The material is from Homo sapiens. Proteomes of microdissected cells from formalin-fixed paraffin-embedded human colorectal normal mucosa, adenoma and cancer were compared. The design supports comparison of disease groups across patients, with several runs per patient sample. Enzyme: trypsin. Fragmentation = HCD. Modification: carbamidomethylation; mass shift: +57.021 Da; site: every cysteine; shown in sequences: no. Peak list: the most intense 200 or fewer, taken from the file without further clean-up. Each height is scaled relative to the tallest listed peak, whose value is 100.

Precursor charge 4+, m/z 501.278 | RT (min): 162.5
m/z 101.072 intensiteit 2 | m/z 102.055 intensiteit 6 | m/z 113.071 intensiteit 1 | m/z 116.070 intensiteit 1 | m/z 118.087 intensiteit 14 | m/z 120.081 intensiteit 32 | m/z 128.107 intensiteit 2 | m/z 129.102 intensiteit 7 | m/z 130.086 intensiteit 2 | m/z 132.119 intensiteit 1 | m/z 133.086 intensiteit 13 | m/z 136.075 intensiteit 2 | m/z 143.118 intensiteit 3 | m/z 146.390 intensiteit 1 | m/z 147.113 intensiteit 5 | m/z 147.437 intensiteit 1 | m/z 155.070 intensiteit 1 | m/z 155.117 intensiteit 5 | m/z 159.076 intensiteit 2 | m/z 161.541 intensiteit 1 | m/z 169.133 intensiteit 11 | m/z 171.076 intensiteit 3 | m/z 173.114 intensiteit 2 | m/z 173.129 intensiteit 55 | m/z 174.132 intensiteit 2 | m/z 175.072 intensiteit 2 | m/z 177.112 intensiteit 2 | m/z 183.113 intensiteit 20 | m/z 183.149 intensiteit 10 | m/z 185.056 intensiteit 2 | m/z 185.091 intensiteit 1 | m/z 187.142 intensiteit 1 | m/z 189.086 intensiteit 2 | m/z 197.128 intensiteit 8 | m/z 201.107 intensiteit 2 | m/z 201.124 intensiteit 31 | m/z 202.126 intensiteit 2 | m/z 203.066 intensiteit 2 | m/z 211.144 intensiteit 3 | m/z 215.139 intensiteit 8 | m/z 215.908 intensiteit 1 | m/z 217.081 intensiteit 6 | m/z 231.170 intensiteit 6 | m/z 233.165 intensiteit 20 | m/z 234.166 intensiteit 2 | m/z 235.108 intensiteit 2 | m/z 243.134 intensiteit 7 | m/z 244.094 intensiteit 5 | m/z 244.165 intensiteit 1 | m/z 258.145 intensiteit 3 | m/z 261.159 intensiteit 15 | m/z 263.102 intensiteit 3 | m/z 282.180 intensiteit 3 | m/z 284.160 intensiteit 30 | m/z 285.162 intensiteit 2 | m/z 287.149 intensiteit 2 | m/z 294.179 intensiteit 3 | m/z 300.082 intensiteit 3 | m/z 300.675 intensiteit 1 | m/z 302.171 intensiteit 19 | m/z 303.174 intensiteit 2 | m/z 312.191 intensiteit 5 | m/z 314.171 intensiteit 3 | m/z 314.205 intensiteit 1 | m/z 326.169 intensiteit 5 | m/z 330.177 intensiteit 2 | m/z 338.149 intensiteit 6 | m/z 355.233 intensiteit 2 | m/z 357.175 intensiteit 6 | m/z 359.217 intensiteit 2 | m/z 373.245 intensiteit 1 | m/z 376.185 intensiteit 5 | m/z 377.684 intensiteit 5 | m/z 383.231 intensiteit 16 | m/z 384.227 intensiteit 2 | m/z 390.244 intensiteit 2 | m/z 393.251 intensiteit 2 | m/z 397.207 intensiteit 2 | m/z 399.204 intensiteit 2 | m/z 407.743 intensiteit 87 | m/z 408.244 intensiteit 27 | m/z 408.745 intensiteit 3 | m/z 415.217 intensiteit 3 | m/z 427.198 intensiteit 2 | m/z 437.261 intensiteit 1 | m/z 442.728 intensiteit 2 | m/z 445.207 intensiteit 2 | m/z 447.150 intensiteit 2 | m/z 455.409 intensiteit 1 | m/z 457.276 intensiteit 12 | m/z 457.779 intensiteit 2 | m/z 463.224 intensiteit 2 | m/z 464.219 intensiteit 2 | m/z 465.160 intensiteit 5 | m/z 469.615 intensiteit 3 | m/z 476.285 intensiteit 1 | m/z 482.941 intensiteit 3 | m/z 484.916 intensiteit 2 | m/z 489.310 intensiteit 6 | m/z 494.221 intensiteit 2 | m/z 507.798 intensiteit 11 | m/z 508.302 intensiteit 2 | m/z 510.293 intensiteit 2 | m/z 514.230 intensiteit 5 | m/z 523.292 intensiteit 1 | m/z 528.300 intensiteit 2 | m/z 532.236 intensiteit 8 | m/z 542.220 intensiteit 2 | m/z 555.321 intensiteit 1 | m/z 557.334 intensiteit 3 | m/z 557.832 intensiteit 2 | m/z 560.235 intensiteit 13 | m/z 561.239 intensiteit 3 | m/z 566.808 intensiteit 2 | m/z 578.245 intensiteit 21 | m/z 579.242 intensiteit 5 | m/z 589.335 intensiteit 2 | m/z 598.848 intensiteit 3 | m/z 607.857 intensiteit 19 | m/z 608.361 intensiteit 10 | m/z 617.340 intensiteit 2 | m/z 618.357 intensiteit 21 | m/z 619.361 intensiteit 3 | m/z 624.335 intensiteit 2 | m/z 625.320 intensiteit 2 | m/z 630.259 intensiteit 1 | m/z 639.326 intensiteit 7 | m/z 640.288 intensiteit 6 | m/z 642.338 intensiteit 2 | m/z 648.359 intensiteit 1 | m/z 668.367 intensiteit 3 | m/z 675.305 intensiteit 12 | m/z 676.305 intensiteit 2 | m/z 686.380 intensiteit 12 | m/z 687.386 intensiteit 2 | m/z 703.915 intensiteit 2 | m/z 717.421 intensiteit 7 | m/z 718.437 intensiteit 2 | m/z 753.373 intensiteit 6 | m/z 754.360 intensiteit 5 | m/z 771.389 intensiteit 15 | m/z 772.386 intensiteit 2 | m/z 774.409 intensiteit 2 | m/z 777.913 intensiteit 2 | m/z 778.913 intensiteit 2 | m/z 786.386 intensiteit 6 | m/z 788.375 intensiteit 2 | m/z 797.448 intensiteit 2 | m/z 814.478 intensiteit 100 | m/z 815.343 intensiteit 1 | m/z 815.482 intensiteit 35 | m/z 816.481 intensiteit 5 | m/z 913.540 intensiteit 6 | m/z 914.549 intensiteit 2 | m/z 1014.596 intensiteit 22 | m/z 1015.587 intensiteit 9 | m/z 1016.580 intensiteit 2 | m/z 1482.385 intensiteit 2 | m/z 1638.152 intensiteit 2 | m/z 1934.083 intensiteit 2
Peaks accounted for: y1+ +K 147.113 | y3+ +SR 390.244 | y4+ +V 489.310 | y5+ +E 618.357 | y6+ +V 717.421 | y6++ 359.217 | y7+ +P 814.478 | y7++ 407.743 | y8+ +V 913.540 | y8++ 457.276 | y9+ +T 1014.596 | y9++ 507.798 | y10++ +V 557.334 | y11++ +T 607.857 | b2+ +LF 261.159 | b3+ +D 376.185 | b4+ +S 463.224 | b5+ +D 578.245 | b6+ +P 675.305 | b7+ +I 788.375 | y1-H2O+ 129.102 | y1-NH3+ 130.086 | y5-H2O++ 300.675 | y7-NH3+ 797.448 | y11-H2O++ 598.848 | y13-H2O++ 703.915 | b4-H2O+ 445.207 | b5-H2O+ 560.235 | a2+ 233.165 | internal VP-CO 169.133 | internal TV-CO 173.129 | internal DS-CO 175.072 | internal TV-H2O 183.113 | internal PI-CO 183.149 | internal DS-H2O 185.056 | internal IT-CO 187.142 | internal VP 197.128 | internal TV 201.124 | internal DS 203.066 | internal PI 211.144 | internal IT 215.139 | internal FD-CO 235.108 | internal FD 263.102 | internal TVT-H2O 284.160 | internal PIT-H2O 294.179 | internal TVT 302.171 | internal PIT 312.191 | internal ITV 314.205 | internal DPI 326.169 | internal VEVS 415.217 | internal FDSD 465.160 | internal PVEVSR 668.367 | imm E 102.055 | imm F 120.081 | internal TV-CO M+1 174.132 | internal TV M+1 202.126 | a2+ M+1 234.166 | internal TVT-H2O M+1 285.162 | internal TVT M+1 303.174 | y7++ M+1 408.244 | y7++ M+2 408.745 | y8++ M+1 457.779 | y9++ M+1 508.302 | y10++ M+1 557.832 | b5-H2O+ M+1 561.239 | y11++ M+1 608.361 | y5+ M+1 619.361 | b6+ M+1 676.305 | y7+ M+1 815.482 | y7+ M+2 816.481 | y8+ M+1 914.549
Best hit: LFDSDPITVTVPVEVSRK (0.99)
Mods: none
Elemental formula: C90H148N22O29
Protein's organism: Homo sapiens
Order not fixed by the main ion series: L1-F2, S16-R17